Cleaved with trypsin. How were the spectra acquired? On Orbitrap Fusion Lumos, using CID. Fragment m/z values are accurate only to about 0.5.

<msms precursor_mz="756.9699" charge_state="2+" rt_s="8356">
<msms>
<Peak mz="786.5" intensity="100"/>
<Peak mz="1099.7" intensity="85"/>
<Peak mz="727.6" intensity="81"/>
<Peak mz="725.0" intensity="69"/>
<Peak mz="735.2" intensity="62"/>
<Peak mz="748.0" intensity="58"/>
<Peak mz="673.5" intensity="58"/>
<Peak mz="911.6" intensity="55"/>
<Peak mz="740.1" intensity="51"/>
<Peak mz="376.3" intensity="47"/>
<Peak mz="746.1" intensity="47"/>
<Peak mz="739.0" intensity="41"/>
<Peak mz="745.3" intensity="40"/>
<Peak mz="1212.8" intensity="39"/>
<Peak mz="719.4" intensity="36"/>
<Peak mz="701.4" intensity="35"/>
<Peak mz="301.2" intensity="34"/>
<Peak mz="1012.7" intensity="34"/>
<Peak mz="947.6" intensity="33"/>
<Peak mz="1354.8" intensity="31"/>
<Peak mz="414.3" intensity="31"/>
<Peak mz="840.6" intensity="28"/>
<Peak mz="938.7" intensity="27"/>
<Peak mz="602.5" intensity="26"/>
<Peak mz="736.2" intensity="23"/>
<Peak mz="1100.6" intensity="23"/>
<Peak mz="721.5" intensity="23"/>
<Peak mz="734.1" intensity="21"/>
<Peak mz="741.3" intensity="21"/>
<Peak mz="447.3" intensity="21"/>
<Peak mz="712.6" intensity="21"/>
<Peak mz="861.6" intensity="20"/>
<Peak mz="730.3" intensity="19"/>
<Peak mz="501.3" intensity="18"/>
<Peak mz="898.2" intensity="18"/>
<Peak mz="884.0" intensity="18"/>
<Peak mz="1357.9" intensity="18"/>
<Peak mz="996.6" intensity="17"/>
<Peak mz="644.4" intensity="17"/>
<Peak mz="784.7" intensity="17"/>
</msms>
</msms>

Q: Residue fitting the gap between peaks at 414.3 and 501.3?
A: gap=87.0; residue=serine (S); residue mass=87.0

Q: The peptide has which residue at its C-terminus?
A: Arginine (R)

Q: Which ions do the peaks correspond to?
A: {"y6": 727.6, "y7": 840.6, "y8": 911.6, "y9": 1012.7, "y10": 1099.7, "y11": 1212.8, "b1": 301.2, "b2": 414.3, "b3": 501.3, "b4": 602.5, "b5": 673.5, "b6": 786.5, "b8": 996.6, "y8-H2O++": 447.3, "p-H2O++": 748.0, "y10 13C": 1100.6}

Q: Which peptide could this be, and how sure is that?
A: (tmt)-AISTALPLTQLR, 0.99

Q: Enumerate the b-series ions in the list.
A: b1, b2, b3, b4, b5, b6 and b8.